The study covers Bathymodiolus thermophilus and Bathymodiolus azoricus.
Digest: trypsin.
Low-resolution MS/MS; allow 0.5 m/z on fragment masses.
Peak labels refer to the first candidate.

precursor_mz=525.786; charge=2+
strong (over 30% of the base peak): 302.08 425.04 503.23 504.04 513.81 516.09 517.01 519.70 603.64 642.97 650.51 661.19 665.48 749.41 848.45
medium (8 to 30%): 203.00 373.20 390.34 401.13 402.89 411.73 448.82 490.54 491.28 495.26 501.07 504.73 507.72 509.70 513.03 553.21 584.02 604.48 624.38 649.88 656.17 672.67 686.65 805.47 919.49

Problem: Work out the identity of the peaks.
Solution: y_4+ = 503.23 | y_6+ +VF = 749.41 | y_7+ +V = 848.45 | y_7++ = 425.04 | y_8+ +A = 919.49 | b_2+ +MA = 203.00 | b_3+ +V = 302.08 | b_4+ +V = 401.13 | b_6+ +FI = 661.19 | a_4+ or y_3-NH3+ = 373.20

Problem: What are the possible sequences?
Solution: MAVVFIENK, confident

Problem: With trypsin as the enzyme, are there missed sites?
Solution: No missed cleavages.

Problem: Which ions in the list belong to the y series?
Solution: y4, y6, y7 and y8.

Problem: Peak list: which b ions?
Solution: b2, b3, b4 and b6.

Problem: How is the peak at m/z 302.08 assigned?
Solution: m/z 302.08 is identified as b_3+, representing the first 3 residues (MAV), charge 1+.